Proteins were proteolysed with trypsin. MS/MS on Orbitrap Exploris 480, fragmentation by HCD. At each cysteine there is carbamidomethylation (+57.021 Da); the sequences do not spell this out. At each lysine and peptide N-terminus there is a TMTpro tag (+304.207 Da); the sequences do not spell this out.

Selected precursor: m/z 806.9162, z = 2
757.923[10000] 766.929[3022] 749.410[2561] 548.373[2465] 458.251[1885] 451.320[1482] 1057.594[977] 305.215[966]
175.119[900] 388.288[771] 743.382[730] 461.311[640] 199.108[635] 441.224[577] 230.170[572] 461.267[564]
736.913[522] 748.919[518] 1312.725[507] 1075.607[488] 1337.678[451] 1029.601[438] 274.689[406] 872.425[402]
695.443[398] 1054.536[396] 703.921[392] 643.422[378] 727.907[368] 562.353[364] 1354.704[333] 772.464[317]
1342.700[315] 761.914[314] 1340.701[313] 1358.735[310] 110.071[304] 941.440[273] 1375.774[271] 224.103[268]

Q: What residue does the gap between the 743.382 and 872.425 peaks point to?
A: Subtraction gives 129.043, which matches the residue mass of glutamate (E) (129.043).

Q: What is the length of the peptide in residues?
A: It has 10 residues.

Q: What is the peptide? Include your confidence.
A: {"RLS[Phospho]EGVEPWR": "99%"}

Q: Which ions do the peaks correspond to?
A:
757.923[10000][prec-H3PO4++] 766.929[3022][?] 749.410[2561][?] 548.373[2465][?] 458.251[1885][y(3)] 451.320[1482][?] 1057.594[977][b(7)-H3PO4] 305.215[966][tag ion]
175.119[900][y(1)] 388.288[771][?] 743.382[730][y(6)] 461.311[640][b(1)] 199.108[635][?] 441.224[577][y(3)-NH3] 230.170[572][?] 461.267[564][?]
736.913[522][?] 748.919[518][?] 1312.725[507][?] 1075.607[488][?] 1337.678[451][?] 1029.601[438][?] 274.689[406][?] 872.425[402][y(7)]
695.443[398][?] 1054.536[396][y(9)-H3PO4] 703.921[392][?] 643.422[378][b(3)-H3PO4] 727.907[368][?] 562.353[364][?] 1354.704[333][?] 772.464[317][b(4)-H3PO4]
1342.700[315][?] 761.914[314][?] 1340.701[313][?] 1358.735[310][?] 110.071[304][?] 941.440[273][y(8)-H3PO4] 1375.774[271][?] 224.103[268][?]

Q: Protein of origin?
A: Histone acetyltransferase KAT6A (KAT6A, Q92794), residues 939 to 948.

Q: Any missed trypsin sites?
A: 1 skipped, after R1.

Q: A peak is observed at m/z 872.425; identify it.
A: m/z 872.425 is identified as y(7), representing the last 7 residues (EGVEPWR), charge 1+.

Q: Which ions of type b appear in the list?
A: b1.